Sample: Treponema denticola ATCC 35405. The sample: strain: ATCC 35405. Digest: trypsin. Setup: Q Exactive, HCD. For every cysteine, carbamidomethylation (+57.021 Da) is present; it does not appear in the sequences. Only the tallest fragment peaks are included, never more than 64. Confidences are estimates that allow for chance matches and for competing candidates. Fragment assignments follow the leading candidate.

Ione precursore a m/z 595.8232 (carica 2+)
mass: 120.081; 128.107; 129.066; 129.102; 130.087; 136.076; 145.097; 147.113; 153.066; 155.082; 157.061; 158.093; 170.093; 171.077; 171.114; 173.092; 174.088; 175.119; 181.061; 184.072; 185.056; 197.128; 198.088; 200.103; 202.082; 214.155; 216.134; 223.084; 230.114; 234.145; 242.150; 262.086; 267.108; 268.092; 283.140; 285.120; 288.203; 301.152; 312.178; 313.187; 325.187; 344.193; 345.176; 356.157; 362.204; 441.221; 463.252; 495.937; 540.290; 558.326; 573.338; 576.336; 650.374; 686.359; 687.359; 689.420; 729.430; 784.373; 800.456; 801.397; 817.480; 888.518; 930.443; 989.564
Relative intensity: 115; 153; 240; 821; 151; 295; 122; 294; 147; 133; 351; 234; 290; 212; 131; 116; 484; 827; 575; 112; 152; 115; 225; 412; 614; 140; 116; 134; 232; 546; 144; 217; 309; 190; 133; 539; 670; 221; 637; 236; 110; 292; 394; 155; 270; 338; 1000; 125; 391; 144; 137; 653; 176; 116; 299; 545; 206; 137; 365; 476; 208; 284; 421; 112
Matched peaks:
m/z 147.113: y1
m/z 234.145: y2
m/z 362.204: y3
m/z 463.252: y4
m/z 576.336: y5
m/z 689.420: y6
m/z 817.480: y7
m/z 888.518: y8
m/z 989.564: y9
m/z 202.082: b2
m/z 129.102: y1-18
m/z 130.087: y1-17
m/z 216.134: y2-18
m/z 344.193: y3-18
m/z 345.176: y3-17
m/z 558.326: y5-18
m/z 800.456: y7-17
m/z 184.072: b2-18
m/z 185.056: b2-17
m/z 285.120: b3-18
m/z 356.157: b4-18
m/z 174.088: a2
m/z 283.140: int(TAQ-18)
m/z 301.152: int(TAQ)
m/z 313.187: int(AQI)
Top hit: NSTAQILTQSK, probability 0.99
Modified residues: none
Formula: C49H87N15O19
Calculated mass: 1189.6303 Da
Precursor error: +1.3 ppm
Share of listed intensity explained: 46%
Protein match: Lipoprotein (TDE_1940, Q73LC5)
Measured neutral mass: 1189.632 Da
Stretches of unproven order: N1-S2